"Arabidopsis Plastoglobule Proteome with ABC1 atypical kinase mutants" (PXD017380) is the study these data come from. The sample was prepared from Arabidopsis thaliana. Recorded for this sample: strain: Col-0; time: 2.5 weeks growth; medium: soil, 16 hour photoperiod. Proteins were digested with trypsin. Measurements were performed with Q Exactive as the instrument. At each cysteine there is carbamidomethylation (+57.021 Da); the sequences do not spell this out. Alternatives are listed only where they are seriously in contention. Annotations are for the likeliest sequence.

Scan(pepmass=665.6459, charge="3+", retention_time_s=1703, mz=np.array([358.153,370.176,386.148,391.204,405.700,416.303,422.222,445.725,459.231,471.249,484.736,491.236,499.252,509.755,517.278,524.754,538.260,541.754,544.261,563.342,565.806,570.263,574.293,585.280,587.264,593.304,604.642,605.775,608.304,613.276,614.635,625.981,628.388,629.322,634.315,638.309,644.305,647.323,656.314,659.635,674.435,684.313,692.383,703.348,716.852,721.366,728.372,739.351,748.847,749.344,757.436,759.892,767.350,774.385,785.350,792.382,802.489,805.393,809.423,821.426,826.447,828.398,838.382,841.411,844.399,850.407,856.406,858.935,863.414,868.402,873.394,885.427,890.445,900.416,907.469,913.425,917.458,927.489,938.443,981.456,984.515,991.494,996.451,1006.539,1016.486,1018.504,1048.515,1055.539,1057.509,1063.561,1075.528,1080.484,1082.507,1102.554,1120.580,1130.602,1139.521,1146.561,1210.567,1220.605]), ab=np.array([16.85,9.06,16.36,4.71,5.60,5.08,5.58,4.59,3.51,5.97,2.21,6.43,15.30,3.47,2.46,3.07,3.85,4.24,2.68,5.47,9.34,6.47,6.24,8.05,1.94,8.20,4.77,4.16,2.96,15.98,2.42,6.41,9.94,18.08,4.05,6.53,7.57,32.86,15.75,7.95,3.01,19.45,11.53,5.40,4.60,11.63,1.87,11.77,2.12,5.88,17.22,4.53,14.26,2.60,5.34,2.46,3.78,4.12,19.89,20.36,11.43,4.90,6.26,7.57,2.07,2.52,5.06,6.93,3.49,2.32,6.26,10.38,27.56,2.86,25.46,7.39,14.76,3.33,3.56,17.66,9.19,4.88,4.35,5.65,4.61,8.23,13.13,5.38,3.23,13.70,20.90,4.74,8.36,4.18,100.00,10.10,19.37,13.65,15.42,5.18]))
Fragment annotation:
- 416.303: y3 +IKR
- 563.342: y4 +M[Oxidation]
- 692.383: y5 +E
- 821.426: y6 +E
- 981.456: y7 +C
- 491.236: y7++
- 1082.507: y8 +T
- 541.754: y8++
- 1139.521: y9 +G
- 570.263: y9++
- 1210.567: y10 +A
- 605.775: y10++
- 656.314: y11++ +T
- 748.847: y13++ +NA
- 805.393: y14++ +L
- 386.148: b3 +[Formyl]-GHY
- 613.276: b5 +LN
- 684.313: b6 +A
- 785.350: b7 +T
- 856.406: b8 +A
- 913.425: b9 +G
- 917.458: y7-CH4SO
- 459.231: y7-CH4SO++
- 1018.504: y8-CH4SO
- 509.755: y8-CH4SO++
- 1075.528: y9-CH4SO
- 1146.561: y10-CH4SO
- 716.852: y13-CH4SO++
- 767.350: b7-H2O
- 838.382: b8-H2O
- 996.451: b10-H2O
- 358.153: a3
- 585.280: a5
- 885.427: a9
- 659.635: precursor-H2O+++
Sequence: [Formyl]-GHYLNATAGTCEEM[Oxidation]IKR
Chance of being right: 45%
Close rivals: [Formyl]-GHYLNATAGTCEEM[Oxidation]LKR, probability 45%
The sequence fits with Ile and with Leu.
Precursor neutral mass: 1993.916 Da